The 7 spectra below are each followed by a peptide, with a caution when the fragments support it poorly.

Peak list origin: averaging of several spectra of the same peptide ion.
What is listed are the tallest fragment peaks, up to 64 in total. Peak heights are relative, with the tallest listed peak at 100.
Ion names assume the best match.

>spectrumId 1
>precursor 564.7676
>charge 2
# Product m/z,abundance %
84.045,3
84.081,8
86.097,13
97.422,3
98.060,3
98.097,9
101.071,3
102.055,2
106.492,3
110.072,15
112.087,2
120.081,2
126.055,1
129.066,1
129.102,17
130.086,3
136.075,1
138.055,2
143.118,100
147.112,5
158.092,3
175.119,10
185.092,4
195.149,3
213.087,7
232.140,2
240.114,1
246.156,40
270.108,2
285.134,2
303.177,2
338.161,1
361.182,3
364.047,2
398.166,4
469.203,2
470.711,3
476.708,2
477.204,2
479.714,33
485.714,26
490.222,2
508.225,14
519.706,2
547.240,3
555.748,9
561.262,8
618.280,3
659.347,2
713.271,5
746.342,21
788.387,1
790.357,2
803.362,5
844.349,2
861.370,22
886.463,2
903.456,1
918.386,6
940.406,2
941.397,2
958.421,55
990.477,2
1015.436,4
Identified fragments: a1 at 143.12, y9 at 958.42, y2 at 246.16, y9++ at 479.71, y8 at 861.37, y7 at 746.34, imm L/I at 86.10, y1 at 175.12, y5 at 561.26, int(PD) at 213.09, int(PDGQ) at 398.17, int(PD-CO) at 185.09, y9-H2O++ at 470.71, imm Q at 101.07, y3 at 361.18, y1-NH3 at 158.09, imm E-H2O at 84.05, y9-H2O at 940.41, int(PDG) at 270.11, y4 at 490.22, int(PDGQA) at 469.20, imm R-NH3 at 112.09, y8-NH3 at 844.35, y9-NH3 at 941.40, imm E at 102.06
Peptide: [Carbamidomethyl]-IPDGQAEDAR - high, 99%
Source protein: Lactaldehyde dehydrogenase (aldA, P25553)
Order taken from the database: G4-Q5

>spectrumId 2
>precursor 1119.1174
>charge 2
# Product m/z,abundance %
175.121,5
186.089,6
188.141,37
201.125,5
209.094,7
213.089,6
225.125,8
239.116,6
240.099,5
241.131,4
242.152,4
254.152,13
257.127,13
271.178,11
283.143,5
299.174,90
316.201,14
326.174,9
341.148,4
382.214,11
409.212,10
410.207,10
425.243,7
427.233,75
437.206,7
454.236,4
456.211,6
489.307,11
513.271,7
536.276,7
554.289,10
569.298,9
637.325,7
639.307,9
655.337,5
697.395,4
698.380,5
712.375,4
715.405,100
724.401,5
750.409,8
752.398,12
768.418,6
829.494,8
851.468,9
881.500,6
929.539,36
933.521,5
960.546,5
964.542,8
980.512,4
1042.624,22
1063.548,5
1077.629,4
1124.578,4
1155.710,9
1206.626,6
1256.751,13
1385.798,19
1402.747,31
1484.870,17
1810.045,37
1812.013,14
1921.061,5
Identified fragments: y6 at 715.41, y16 at 1810.05, y8 at 929.54, y9 at 1042.62, y12 at 1385.80, y13 at 1484.87, y11 at 1256.75, y4 at 489.31, b3-H2O at 410.21, int(PDIVE) at 554.29, y10 at 1155.71, int(PETQL) at 569.30, int(PDI) at 326.17, int(PDIV) at 425.24, int(PETQ) at 456.21, y17-NH3 at 1921.06, int(PDIVET) at 655.34, y17-H2O++ at 960.55, y6-NH3 at 698.38, y6-H2O at 697.40, int(QPDI) at 454.24, int(QPD) at 341.15
Peptide: [Carboxymethyl]-LQQPDIVETLITLPETQLK - high, 99%
Source protein: PTS system galactitol-specific EIIA component (gatA, P69828)
Order taken from the database: L1-Q3, P4-I6, T12-L13, P14-E15, T16-K19

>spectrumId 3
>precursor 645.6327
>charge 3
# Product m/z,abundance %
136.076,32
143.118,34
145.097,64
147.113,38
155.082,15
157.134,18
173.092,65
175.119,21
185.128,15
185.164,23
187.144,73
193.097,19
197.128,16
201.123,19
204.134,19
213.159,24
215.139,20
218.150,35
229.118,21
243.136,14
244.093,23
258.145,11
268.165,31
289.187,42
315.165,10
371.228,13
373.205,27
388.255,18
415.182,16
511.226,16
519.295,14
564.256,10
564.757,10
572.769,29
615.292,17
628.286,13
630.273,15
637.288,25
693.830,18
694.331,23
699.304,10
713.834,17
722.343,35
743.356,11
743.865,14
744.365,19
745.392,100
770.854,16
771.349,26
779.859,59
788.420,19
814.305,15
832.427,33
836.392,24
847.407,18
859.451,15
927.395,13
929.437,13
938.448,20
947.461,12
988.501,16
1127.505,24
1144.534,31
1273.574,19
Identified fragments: y7 at 745.39, b2 at 173.09, y3++ at 145.10, y3 at 289.19, y1 at 147.11, y2 at 218.15, y8 at 832.43, b3-H2O at 268.17, y2-NH3 at 201.12, y4 at 388.26, int(DGLE) at 415.18, b2-H2O at 155.08, y5 at 519.30, y9-NH3 at 929.44, y4-NH3 at 371.23
Peptide: ATIDGLENM[Carboxy]NSPEMVAAK - fairly high, 90%
Source protein: Small ribosomal subunit protein uS5 (rpsE, P0A7W1)
Order taken from the database: A1-T2, I3-N10, P12-E13

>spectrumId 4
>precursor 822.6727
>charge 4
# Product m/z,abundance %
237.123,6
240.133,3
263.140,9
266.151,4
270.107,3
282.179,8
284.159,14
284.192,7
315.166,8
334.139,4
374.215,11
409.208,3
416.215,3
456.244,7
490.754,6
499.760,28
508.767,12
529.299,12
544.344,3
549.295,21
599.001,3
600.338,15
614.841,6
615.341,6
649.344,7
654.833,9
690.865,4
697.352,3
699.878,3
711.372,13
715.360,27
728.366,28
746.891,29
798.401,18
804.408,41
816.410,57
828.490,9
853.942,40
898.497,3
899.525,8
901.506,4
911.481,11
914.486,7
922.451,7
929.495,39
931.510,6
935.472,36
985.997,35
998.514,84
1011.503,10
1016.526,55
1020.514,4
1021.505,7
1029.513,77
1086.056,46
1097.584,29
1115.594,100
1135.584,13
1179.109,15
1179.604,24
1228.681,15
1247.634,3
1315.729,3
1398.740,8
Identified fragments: b11 at 1115.59, b10-H2O at 998.51, b8 at 816.41, b10 at 1016.53, b9 at 929.50, b11-H2O at 1097.58, b10-H2O++ at 499.76, y7 at 728.37, b7 at 715.36, b11-H2O++ at 549.30, b8-H2O at 798.40, b6 at 600.34, b12 at 1228.68, b5 at 529.30, b10++ at 508.77, b9-H2O at 911.48, y4 at 374.22, int(YV) at 263.14, b14-H2O at 1398.74, b3 at 315.17, b13-H2O++ at 649.34, int(AIV) at 284.19, b9-H2O++ at 456.24, y18-H2O++ at 1021.51, b12++ 13C at 615.34, b12++ at 614.84, a9 at 901.51, b4 at 416.22, b13 at 1315.73, b14-H2O++ at 699.88, b7-H2O at 697.35
Peptide: KGETLADTISVISTYVDAIVM[Oxidation]R[Carbamyl]HPQEGAAR - fairly high, 90%
Source protein: Aspartate carbamoyltransferase catalytic subunit (pyrB, P0A786)
Order taken from the database: K1-E3, T14-H23, P24-E26, G27-R30

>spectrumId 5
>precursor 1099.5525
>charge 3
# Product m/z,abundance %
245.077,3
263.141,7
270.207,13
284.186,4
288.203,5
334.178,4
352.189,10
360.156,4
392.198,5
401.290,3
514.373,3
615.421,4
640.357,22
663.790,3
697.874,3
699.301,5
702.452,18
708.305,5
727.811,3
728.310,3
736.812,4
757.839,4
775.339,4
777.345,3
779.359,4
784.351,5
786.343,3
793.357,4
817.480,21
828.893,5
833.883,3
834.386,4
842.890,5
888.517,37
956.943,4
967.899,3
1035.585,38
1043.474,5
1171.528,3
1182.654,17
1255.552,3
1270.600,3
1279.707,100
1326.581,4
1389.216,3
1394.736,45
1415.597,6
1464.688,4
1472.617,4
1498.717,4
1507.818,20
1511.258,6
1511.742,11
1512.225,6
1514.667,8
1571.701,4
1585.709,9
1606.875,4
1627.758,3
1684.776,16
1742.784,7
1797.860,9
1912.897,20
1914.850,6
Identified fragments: y11 at 1279.71, y12 at 1394.74, y9 at 1035.59, y8 at 888.52, y11++ at 640.36, y7 at 817.48, y13 at 1507.82, y6 at 702.45, y10 at 1182.65, int(PFF) at 392.20, b7-CH4SO at 699.30, y2 at 288.20, y14 at 1606.88, int(DPF) at 360.16, y5 at 615.42, y3 at 401.29, y4 at 514.37, y12++ at 697.87
Peptide: GINESDM[Oxidation]VLMPDA[Trimethyl]STAVIDPFFADSTLIIR - medium, 65% or GINESDMVLM[Oxidation]PDA[Trimethyl]STAVIDPFFADSTLIIR - very low, 25%
Source protein: Glutamine synthetase (glnA, P0A9C5)

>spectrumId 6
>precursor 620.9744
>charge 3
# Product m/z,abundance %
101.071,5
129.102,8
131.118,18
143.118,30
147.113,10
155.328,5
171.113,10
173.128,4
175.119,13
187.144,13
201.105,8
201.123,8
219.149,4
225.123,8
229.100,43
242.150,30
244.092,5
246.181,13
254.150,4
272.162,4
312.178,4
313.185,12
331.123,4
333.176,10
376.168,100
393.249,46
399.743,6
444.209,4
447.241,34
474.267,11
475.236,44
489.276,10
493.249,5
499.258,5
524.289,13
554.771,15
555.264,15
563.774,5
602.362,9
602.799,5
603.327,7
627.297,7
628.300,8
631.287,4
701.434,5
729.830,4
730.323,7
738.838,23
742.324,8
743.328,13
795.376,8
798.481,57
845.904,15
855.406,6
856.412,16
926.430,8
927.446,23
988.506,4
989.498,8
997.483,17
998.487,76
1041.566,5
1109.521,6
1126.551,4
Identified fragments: a2 at 143.12, y12++ at 738.84, y14++ at 845.90, y1 at 175.12, y4 at 474.27, b2 at 171.11, b11-NH3++ at 628.30, y13++ at 795.38, y12-NH3++ at 730.32, b3 at 272.16, y12-H2O++ at 729.83, y10++ at 631.29, b3-H2O at 254.15
Peptide: GITINTSH[Carbamidomethyl]VEYDTPTR - low, 60% or GITINTSHVEYD[Carbamidomethyl]TPTR - very low, 20% or GITINTSHVE[Carbamidomethyl]YDTPTR - very low, 10%

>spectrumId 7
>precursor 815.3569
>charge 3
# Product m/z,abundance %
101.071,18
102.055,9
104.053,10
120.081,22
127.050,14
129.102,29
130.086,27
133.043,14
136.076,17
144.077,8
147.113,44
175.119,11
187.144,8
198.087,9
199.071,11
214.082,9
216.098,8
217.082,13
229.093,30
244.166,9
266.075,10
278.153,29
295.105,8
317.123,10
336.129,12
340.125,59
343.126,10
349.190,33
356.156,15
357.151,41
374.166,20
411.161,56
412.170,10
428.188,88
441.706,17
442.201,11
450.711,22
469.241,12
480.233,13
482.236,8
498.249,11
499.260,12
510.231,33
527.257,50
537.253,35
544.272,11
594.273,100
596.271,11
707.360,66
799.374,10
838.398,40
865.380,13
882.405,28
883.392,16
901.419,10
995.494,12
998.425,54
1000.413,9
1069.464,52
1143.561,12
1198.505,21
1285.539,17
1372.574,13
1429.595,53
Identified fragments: y6 at 594.27, y7 at 707.36, b3-H2O at 340.13, b4-H2O at 411.16, y1 at 147.11, y8 at 838.40, y5 at 537.25, b5-H2O at 510.23, y3 at 349.19, y1-H2O at 129.10, y2 at 278.15, y1-NH3 at 130.09, int(GTNT) at 374.17, imm Q at 101.07, b9-H2O at 883.39, y4 at 480.23, int(GGMA) at 317.12, imm M at 104.05, b4-H2O 13C at 412.17, imm E at 102.06
Peptide: [Carboxymethyl]-NGQAVGTNTIGSSEAC[Carboxymethyl]MLGGMAMK - fairly high, 90%
Order taken from the database: N1-C16

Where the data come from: Sample from Escherichia coli. Fragmented by HCD.